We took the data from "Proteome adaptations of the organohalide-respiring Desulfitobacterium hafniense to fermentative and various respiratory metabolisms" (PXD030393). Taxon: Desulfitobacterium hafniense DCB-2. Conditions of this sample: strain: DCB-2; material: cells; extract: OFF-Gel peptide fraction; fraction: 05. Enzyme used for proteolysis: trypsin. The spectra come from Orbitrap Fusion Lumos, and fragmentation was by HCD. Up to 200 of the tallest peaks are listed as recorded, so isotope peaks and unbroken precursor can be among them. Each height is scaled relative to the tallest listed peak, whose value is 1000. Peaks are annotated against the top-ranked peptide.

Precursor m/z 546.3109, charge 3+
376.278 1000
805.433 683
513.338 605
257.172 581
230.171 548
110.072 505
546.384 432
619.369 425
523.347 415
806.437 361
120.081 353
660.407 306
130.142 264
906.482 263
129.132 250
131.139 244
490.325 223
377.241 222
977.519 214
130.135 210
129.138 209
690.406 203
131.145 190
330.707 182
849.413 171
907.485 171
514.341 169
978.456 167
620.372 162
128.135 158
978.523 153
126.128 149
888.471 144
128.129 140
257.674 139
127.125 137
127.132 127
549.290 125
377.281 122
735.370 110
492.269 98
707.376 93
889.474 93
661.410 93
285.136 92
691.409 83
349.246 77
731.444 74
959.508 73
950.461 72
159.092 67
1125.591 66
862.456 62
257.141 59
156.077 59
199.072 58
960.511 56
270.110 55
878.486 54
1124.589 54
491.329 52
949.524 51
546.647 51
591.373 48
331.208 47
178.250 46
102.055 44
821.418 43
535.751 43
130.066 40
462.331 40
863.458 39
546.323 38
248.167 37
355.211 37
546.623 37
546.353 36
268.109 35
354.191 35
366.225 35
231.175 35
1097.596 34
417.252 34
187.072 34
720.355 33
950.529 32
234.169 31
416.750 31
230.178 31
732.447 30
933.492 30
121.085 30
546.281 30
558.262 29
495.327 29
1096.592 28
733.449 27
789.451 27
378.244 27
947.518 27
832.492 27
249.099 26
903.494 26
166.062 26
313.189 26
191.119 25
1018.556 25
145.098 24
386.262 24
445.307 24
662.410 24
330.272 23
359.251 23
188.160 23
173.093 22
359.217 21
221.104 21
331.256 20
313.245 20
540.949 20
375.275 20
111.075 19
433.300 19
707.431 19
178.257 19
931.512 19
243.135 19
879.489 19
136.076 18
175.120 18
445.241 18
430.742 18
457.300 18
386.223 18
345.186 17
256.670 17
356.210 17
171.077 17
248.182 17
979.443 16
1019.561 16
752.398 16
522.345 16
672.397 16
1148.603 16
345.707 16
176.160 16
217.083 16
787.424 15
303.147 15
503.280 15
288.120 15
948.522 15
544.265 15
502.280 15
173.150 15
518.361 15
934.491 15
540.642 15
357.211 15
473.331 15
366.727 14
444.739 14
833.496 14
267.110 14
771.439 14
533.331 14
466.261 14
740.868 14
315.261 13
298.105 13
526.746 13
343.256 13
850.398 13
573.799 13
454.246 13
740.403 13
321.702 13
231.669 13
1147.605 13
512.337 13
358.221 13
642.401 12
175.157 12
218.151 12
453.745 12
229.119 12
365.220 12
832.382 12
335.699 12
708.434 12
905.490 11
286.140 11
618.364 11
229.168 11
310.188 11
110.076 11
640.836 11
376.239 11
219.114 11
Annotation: 376.278 [y1+]; 805.433 [b5+]; 513.338 [y2+]; 257.172 [y2++]; 230.171 [tag ion]; 110.072 [immonium H]; 619.369 [b3+]; 806.437 [b5+ isotope]; 120.081 [immonium F]; 660.407 [y3+]; 130.142 [reporter ion]; 906.482 [b6+]; 129.132 [reporter ion]; 131.139 [reporter ion]; 490.325 [b2+]; 377.241 [b1+]; 977.519 [b7+]; 130.135 [reporter ion]; 129.138 [reporter ion]; 690.406 [b4+]; 131.145 [reporter ion]; 330.707 [y3++]; 907.485 [b6+ isotope]; 514.341 [y2+ isotope]; 620.372 [b3+ isotope]; 128.135 [reporter ion]; 978.523 [b7+ isotope]; 126.128 [reporter ion]; 888.471 [b6-H2O+]; 128.129 [reporter ion]; 257.674 [y2++ isotope]; 127.125 [reporter ion]; 127.132 [reporter ion]; 377.281 [y1+ isotope]; 889.474 [b6-H2O+ isotope]; 661.410 [y3+ isotope]; 285.136 [int FH]; 691.409 [b4+ isotope]; 349.246 [a1+]; 731.444 [y4+]; 959.508 [b7-H2O+]; 1125.591 [b8+ isotope]; 257.141 [int FH-CO]; 199.072 [int DT-H2O]; 960.511 [b7-H2O+ isotope]; 270.110 [int ADT-H2O]; 878.486 [a6+]; 1124.589 [b8+]; 491.329 [b2+ isotope]; 949.524 [a7+]; 591.373 [a3+]; 331.208 [y3++ isotope]; 102.055 [immonium E]; 462.331 [a2+]; 366.225 [y4++]; 231.175 [tag ion isotope]; 1097.596 [a8+ isotope]; 187.072 [int AD]; 950.529 [a7+ isotope]; 416.750 [y5++]; 732.447 [y4+ isotope]; 121.085 [immonium F isotope]; 495.327 [y2-H2O+]; 1096.592 [a8+]; 733.449 [y4+ 2nd isotope]; 378.244 [b1+ isotope]; 947.518 [y6+]; 832.492 [y5+]; 191.119 [int AF-CO]; 1018.556 [y7+]; 145.098 [int TA-CO]; 662.410 [a4+]; 359.251 [y1-NH3+]; 173.093 [int TA]; 111.075 [immonium H isotope]; 243.135 [int IE]; 879.489 [a6+ isotope]; 1019.561 [y7+ isotope]; 672.397 [b4-H2O+]; 1148.603 [y8+ isotope]; 217.083 [int DT]; 787.424 [b5-H2O+]; 288.120 [int ADT]; 948.522 [y6+ isotope]; 366.727 [y4++ isotope]; 833.496 [y5+ isotope]; 1147.605 [y8+]; 286.140 [int FH isotope]; 219.114 [int AF]
Rank 1: [+229.1629]-FIEADTAFHK[+229.1629]
Match probability: 0.99
Not ruled out: -
PTMs: a TMT 6/10/11-plex tag on the N-terminus and a TMT 6/10/11-plex tag on K10
Matched intensity: 75%
Bond coverage: 9 of 9
Source protein: GntR domain protein (Dhaf_1578, B8FPA3)
Protein positions: 142-151
Species: Desulfitobacterium hafniense
Neutral mass: 1635.911 Da
Residues whose order the peaks leave open: none
Looks chimeric with: [+229.1629]-FDGWNEHFK[+229.1629] [z=3] - 492.269 [b2+]; 523.347 [y2+]; 549.290 [b3+]; 735.370 [b4+]; 789.451 [y4+]; 849.413 [b5+]; 903.494 [y5+]; 978.456 [b6+]